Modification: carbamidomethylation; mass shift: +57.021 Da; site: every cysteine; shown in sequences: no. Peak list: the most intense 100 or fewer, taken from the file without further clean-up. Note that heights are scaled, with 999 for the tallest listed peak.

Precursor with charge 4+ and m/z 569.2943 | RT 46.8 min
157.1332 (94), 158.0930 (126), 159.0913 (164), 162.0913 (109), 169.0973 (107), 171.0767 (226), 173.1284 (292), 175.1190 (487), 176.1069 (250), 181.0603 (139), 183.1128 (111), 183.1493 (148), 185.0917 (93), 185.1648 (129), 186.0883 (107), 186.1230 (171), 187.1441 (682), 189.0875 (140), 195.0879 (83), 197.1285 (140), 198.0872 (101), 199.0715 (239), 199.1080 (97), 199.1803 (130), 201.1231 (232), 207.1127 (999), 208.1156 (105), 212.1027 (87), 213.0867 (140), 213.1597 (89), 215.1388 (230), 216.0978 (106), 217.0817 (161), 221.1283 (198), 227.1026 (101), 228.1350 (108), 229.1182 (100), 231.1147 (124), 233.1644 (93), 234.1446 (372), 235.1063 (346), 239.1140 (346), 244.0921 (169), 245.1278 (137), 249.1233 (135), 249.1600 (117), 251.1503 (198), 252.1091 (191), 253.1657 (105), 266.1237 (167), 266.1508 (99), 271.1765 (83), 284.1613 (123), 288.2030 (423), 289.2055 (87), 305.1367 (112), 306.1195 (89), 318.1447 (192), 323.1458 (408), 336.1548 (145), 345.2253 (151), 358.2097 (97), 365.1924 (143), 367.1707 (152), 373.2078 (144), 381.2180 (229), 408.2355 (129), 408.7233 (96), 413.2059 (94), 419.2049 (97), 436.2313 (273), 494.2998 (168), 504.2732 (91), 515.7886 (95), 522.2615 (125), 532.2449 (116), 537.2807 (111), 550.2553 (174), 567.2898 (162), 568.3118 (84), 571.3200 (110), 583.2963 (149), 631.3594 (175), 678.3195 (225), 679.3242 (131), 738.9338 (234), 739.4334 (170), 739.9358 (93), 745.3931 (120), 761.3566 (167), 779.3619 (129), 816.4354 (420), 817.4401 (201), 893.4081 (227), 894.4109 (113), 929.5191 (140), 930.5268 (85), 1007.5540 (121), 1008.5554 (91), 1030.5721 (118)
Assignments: y2 (234.1446), y3 (381.2180), y4 (494.2998), y5 (631.3594), y6 (745.3931), y6²⁺ (373.2078), y7 (816.4354), y7²⁺ (408.7233), y8 (929.5191), y9 (1030.5721), y9²⁺ (515.7886), b2 (217.0817), b2-H2O (199.0715), b4-H2O (413.2059), b5-H2O (550.2553), b6-H2O (678.3195), b7-H2O (779.3619), b8-H2O (893.4081), a2 (189.0875), int. SFT-H2O (318.1447), int. ANH (323.1458), int. SFT (336.1548), int. NHL (365.1924), int. THQ (367.1707), int. IANH (436.2313), b6-H2O+i (679.3242), y7+i (817.4401), b8-H2O+i (894.4109), y8+i (930.5268)
Putative peptide: ESITHQTNVSFTIANHLFSK, 90%
Modified residues: none
Matched intensity: 31%
Cleavages seen: 9 of 19
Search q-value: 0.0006
Precursor neutral mass: 2273.148 Da
Order not fixed by the main ion series: E1-S2, I3-F11, S19-K20

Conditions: Digestion was done with trypsin. Fragment ions were generated by HCD.